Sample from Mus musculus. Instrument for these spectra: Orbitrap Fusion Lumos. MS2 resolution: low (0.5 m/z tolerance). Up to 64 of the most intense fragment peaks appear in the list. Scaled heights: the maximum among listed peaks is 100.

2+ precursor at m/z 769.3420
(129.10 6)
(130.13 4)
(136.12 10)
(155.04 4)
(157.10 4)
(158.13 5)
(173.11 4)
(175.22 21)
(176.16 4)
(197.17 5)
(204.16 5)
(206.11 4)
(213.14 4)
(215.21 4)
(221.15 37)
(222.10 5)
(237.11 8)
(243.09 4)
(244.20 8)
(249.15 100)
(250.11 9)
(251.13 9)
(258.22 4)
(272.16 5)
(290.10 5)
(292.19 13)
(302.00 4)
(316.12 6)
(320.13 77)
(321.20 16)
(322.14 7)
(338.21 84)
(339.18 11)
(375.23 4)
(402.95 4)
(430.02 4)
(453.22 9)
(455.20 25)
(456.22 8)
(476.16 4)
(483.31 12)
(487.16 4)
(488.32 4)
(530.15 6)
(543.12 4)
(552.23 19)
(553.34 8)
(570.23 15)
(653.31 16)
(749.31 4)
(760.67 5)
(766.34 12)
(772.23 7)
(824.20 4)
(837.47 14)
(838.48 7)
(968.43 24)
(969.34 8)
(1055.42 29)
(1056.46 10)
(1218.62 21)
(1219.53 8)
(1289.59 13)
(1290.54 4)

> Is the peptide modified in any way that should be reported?
Yes, it carries ammonia loss on the N-terminus.

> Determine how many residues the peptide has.
It has 13 residues.

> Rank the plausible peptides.
(-nh3)-QHAYSMALAEDYR (99%)

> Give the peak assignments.
136.12 → imm Y
157.10 → y1-H2O
158.13 → y1-NH3
175.22 → y1
221.15 → a2
249.15 → b2
292.19 → a3
320.13 → b3
338.21 → y2
453.22 → y3
455.20 → a4
483.31 → b4
552.23 → b5-H2O
570.23 → b5
653.31 → y5
749.31 → y6-NH3
766.34 → y6
772.23 → b7
837.47 → y7
838.48 → y7 13C
968.43 → y8
969.34 → y8 13C
1055.42 → y9
1056.46 → y9 13C
1218.62 → y10
1219.53 → y10 13C
1289.59 → y11
1290.54 → y11 13C

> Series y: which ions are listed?
y1, y2, y3, y5, y6, y7, y8, y9, y10 and y11.